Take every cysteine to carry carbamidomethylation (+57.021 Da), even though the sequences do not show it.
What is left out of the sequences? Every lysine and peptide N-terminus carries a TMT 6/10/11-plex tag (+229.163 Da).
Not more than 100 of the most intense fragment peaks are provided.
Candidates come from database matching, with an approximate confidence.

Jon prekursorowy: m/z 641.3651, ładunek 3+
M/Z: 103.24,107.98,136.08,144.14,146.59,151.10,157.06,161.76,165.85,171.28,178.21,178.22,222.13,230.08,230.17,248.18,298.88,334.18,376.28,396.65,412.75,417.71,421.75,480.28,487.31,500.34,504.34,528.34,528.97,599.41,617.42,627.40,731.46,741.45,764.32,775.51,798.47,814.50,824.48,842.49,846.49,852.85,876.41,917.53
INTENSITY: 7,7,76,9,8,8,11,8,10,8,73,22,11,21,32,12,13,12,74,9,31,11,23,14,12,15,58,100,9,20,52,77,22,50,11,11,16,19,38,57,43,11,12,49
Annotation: 528.34 -> b3, 627.40 -> b4, 136.08 -> imm Y, 376.28 -> y1, 504.34 -> y2, 842.49 -> b6, 617.42 -> y3, 741.45 -> b5, 917.53 -> y6, 846.49 -> y5, 824.48 -> b6-H2O, 230.17 -> intact tag, 731.46 -> y4, 230.08 -> DN internal, 599.41 -> y3-H2O, 814.50 -> a6, 500.34 -> a3, 487.31 -> y2-NH3
Putative peptide: LGQVNTYADNLQK, probability 0.99
Modifications: only the fixed ones | Theoretical neutral mass: 1921.0675 Da | Precursor mass error: +3.1 ppm | Protein's organism: Felis catus | Precursor neutral mass: 1921.073 Da

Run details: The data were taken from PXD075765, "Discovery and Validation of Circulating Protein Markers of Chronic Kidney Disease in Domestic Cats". The specimen is from Felis catus. The proteins underwent trypsin digestion. Mass spectrometer used: Orbitrap Fusion Lumos.